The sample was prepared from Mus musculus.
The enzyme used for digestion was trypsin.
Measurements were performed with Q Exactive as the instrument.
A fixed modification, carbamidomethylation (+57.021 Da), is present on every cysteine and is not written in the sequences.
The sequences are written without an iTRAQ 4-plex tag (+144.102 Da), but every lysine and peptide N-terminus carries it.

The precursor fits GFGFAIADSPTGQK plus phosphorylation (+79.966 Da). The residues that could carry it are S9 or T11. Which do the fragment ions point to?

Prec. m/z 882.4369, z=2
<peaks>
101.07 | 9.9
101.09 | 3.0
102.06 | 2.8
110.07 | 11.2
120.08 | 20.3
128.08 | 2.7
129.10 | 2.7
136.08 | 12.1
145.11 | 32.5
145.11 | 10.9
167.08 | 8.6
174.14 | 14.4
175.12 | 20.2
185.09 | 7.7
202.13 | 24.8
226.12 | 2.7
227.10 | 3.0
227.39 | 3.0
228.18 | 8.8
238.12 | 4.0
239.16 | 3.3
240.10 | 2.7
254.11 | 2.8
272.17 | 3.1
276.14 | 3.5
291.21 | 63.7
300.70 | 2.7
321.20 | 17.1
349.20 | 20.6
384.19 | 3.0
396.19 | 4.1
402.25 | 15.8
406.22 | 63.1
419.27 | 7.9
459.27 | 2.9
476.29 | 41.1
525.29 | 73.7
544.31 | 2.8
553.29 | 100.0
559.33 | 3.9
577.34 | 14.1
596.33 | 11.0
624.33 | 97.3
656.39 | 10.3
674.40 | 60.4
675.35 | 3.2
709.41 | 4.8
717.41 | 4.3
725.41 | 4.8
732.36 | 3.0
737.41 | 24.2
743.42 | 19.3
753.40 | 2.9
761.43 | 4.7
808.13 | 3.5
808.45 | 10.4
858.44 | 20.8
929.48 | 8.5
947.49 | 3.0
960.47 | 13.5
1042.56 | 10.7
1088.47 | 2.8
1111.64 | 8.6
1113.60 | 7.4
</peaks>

Evidence: y4 at 577.34 and y5 at 674.40. Fits S9. Does not fit T11. Site: S9. Peptide: GFGFAIADS(ph)PTGQK.

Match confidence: 0.99
Identified fragments:
- 101.07: imm. Q
- 120.08: imm. F
- 145.11: tag ion
- 174.14: a1
- 202.13: b1
- 276.14: int GFA
- 291.21: y1
- 321.20: a2
- 349.20: b2
- 384.19: int PTGQ
- 402.25: y2-NH3
- 406.22: b3
- 419.27: y2
- 459.27: y3-NH3
- 476.29: y3
- 525.29: a4
- 553.29: b4
- 559.33: y4-H2O
- 577.34: y4
- 596.33: a5
- 624.33: b5
- 656.39: y5-H2O
- 674.40: y5
- 709.41: a6
- 737.41: b6
- 743.42: y6-H3PO4
- 808.45: b7
- 858.44: y7-H3PO4
- 929.48: y8-H3PO4
- 1042.56: y9-H3PO4
- 1113.60: y10-H3PO4